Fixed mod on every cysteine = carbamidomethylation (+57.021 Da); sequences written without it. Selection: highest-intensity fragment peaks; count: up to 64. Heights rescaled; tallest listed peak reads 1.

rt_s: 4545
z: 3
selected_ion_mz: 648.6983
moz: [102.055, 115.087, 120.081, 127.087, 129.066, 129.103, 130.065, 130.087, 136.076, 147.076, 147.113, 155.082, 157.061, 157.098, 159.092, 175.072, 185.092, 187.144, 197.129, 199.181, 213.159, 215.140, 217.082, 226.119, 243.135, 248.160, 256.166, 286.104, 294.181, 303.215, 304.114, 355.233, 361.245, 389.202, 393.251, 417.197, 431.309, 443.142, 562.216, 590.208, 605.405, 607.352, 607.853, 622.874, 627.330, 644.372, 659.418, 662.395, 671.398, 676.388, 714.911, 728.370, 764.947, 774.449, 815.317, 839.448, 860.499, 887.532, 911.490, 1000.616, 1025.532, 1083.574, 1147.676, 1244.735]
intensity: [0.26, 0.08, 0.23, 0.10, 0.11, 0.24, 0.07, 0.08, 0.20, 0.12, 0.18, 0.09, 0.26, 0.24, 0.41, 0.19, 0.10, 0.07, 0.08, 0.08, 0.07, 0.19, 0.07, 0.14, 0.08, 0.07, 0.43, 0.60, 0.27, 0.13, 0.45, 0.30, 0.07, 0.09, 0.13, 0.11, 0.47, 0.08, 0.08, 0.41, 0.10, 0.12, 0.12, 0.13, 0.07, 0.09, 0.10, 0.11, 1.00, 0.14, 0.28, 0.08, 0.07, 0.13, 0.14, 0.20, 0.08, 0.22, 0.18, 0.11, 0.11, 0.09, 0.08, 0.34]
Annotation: 147.113 (y(1)); 303.215 (y(2)); 431.309 (y(3)); 659.418 (y(5)); 774.449 (y(6)); 887.532 (y(7)); 1000.616 (y(8)); 1147.676 (y(9)); 1244.735 (y(10)); 622.874 (y(10)^2+); 671.398 (y(11)^2+); 714.911 (y(12)^2+); 175.072 (b(2)); 304.114 (b(3)); 417.197 (b(4)); 129.103 (y(1)-H2O); 130.087 (y(1)-NH3); 662.395 (y(11)-H2O^2+); 157.061 (b(2)-H2O); 286.104 (b(3)-H2O); 147.076 (a(2)); 389.202 (a(4)); 157.098 (internal SP-CO); 185.092 (internal SP); 213.159 (internal IV); 215.140 (internal EI-CO); 217.082 (internal SE); 243.135 (internal EI); 102.055 (imm E); 120.081 (imm F)
ID: SSEIVSPPFILDIDKRK (confidence 0.99)
PTMs: none; Chemical formula: C88H146N22O27; Calculated mass: 1943.0728 Da; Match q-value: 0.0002; Organism: Clostridioides difficile; Measured neutral mass: 1943.073 Da; Stretches of unproven order: I13-D14

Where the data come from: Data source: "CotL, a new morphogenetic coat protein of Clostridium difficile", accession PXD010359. The sample comes from Clostridioides difficile 630. Spore protein pellets in 8 M urea/100 mM NH4HCO3, sonicated, reduced (TCEP), alkylated (iodoacetamide), digested with Lys-C then trypsin, C18 desalted; nLC-1000 coupled to Q Exactive HF, DDA. Sample conditions: strain: 630; material: spores; extract: total spore proteins, urea 8 M. The protein sample was treated with trypsin for digestion. MS2 spectra: HCD, acquired on Q Exactive HF.